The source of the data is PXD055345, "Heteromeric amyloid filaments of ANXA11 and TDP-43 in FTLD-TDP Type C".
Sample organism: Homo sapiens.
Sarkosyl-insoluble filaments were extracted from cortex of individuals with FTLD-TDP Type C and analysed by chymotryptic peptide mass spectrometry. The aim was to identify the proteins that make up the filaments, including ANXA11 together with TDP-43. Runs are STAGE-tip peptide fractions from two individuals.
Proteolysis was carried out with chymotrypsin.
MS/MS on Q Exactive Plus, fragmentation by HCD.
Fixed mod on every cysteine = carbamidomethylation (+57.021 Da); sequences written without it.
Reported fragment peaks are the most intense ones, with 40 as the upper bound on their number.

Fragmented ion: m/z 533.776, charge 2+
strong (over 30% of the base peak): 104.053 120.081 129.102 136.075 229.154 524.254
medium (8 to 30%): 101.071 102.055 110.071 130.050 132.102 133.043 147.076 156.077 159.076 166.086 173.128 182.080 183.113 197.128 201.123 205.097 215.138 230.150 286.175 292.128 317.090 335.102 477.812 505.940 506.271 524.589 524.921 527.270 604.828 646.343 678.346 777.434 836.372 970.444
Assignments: 132.102 y_1 | 777.434 y_7 | 159.076 b_2 | 836.372 b_8 | 104.053 M immonium
Best match: TGMDTTKTVL
Certainty: 0.70
Neutral mass: 1065.537 Da